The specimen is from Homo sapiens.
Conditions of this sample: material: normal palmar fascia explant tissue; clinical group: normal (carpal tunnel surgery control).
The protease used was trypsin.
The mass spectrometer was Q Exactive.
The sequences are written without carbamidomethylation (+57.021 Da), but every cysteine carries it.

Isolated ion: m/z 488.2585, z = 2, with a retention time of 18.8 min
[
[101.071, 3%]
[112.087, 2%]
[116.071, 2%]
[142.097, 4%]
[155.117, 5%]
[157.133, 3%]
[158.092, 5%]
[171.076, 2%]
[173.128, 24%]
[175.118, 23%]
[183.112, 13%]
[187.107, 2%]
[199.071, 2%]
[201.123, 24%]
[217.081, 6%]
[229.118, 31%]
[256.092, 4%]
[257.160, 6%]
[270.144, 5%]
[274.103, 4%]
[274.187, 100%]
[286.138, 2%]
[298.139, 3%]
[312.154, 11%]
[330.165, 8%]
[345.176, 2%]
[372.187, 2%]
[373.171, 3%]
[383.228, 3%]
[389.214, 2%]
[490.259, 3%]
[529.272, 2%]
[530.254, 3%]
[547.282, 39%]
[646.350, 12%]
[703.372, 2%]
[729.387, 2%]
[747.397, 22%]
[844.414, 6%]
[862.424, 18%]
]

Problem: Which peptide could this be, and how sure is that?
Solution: IDTVGTDVR
ID confidence: confident

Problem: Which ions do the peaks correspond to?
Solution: Imm-R-NH3 = 112.087 | y_1-NH3 = 158.092 | y_1 = 175.118 | DT-H2O internal = 199.071 | a_2 = 201.123 | DT internal = 217.081 | b_2 = 229.118 | GTD-H2O internal = 256.092 | y_2-NH3 = 257.160 | GTD internal = 274.103 | y_2 = 274.187 | b_3-H2O = 312.154 | b_3 = 330.165 | y_3-NH3 = 372.187 | DTVG internal = 373.171 | y_3 = 389.214 | y_4 = 490.259 | y_5-H2O = 529.272 | y_5-NH3 = 530.254 | y_5 = 547.282 | y_6 = 646.350 | y_7-H2O = 729.387 | y_7 = 747.397 | y_8-H2O = 844.414 | y_8 = 862.424

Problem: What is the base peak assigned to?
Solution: The signal at m/z 274.187 corresponds to y_2, namely the last 2 residues (VR), charge 1+.

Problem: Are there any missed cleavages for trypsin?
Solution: No site was missed.